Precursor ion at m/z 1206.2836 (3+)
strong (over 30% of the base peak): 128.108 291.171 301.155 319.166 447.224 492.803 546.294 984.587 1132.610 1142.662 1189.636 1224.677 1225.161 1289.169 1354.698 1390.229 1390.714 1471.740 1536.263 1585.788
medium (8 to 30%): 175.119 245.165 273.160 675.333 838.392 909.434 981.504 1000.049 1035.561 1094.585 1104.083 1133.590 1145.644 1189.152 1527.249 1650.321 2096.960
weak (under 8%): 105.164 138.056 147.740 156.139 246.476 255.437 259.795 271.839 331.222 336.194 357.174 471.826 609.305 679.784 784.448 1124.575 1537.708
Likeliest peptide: [+42.0106]-LYQVEYAMEAIGHAGTC[+57.0215]LGILANDGVLLAAERR - favoured, 80%
Annotated peaks: b3 = 447.224, y29^2 = 1536.263, y22^2 = 1132.610, y9^2 = 492.803, a2 = 291.171, y26^2 = 1354.698, y9 = 984.587, y24^2 = 1224.677, y27^2 = 1390.229, y28^2 = 1471.740, y25^2 = 1289.169, a1 = 128.108, b2-18 = 301.155, b2 = 319.166, b4 = 546.294, y30^2 = 1585.788, y21^2 = 1104.083, b5 = 675.333, y20^2 = 1035.561, b6 = 838.392, y1 = 175.119, y23^2 = 1189.152, b7 = 909.434, y29-18^2 = 1527.249, y19^2 = 1000.049, y15^2 = 784.448, internal-QVE = 357.174, y2 = 331.222

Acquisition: Source species: Homo sapiens. The sample: run type: fraction series; material: kidney cortex biopsy, pooled; fraction: gel slice 18. Protein cleavage by trypsin. Instrument | Q Exactive HF.